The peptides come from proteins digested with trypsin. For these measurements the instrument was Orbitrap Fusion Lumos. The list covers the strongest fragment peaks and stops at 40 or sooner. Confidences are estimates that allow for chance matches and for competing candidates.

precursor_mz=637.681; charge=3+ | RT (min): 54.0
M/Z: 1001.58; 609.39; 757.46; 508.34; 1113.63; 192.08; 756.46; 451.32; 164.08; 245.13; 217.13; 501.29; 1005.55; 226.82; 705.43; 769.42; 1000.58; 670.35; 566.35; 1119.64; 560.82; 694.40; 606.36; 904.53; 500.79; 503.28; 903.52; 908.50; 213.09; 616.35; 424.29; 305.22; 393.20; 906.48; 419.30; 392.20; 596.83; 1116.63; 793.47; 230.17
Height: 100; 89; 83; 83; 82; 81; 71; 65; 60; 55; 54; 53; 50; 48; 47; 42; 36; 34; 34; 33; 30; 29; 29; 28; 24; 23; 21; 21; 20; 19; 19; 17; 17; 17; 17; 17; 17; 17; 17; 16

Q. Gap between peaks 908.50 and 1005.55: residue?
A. gap=97.05; residue=proline (P); residue mass=97.05

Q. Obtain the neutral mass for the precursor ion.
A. Result 1910.021 Da; calc: (m/z − 1.00728) × 3.

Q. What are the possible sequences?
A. [TMTpro]-FM[Oxidation]AVHPDVQDK[TMTpro]
Assignment confidence: 0.99
Runners-up: none in contention

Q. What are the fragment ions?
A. 451.32: y_1+, 1005.55: y_6+, 705.43: b_4-CH4SO+, 769.42: b_4+, 670.35: b_3+, 566.35: y_2+, 694.40: y_3+, 606.36: b_3-CH4SO+, 503.28: y_6++, 908.50: y_5+, 616.35: prec-CH4SO+++, 424.29: a_1+, 305.22: whole tag, 906.48: b_5+, 793.47: y_4+